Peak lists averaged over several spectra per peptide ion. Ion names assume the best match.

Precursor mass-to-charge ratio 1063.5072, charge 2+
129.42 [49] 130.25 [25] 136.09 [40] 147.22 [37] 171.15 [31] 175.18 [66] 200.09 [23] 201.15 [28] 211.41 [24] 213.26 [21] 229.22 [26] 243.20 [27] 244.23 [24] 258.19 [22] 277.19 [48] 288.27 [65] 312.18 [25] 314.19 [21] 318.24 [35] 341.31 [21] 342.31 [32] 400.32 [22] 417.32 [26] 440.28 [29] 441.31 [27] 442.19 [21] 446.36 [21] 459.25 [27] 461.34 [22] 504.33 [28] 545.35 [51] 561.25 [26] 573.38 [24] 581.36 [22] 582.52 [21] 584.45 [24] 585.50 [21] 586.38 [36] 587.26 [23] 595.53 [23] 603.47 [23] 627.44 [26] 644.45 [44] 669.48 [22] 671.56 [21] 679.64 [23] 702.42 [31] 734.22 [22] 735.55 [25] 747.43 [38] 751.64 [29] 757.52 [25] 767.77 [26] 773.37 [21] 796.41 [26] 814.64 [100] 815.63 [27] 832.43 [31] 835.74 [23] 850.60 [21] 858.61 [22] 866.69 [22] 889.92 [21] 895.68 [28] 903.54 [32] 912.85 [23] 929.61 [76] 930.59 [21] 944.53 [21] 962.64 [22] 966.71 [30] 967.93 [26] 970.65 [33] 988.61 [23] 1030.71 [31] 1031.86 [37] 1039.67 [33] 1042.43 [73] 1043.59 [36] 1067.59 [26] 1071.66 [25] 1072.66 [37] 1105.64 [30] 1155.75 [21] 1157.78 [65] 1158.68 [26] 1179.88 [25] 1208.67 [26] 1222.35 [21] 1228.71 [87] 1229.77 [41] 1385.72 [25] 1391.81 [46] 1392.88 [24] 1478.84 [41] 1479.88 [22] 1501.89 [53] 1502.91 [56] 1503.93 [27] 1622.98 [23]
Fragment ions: 175.18 -> y1 | 288.27 -> y2 | 417.32 -> y3 | 545.35 -> y4 | 644.45 -> y5 | 757.52 -> y6 | 814.64 -> y7 | 929.61 -> y8 | 1157.78 -> y10 | 1228.71 -> y11 | 1391.81 -> y12 | 1478.84 -> y13 | 1622.98 -> y15 | 171.15 -> b2 | 318.24 -> b3 | 504.33 -> b5 | 561.25 -> b6 | 400.32 -> y3-NH3 | 627.44 -> y5-NH3 | 136.09 -> Imm-Y | 815.63 -> y7 13C | 930.59 -> y8 13C | 1158.68 -> y10 13C | 1229.77 -> y11 13C | 1392.88 -> y12 13C | 1479.88 -> y13 13C
Leading candidate: AVM[+15.9949]EGGSSYADLDGLVQEIR - confident, 99%
Mods: oxidation on M3; Molecular formula: C89H144N24O34S; Backbone bonds with an ion: 16 of 19; Order not fixed by the main ion series: A1-V2, E4-G5, D11-L12

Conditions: Origin (species): Zea mays. MS2 fragmentation method: HCD. The fragment scans are low resolution (about ±0.5 m/z).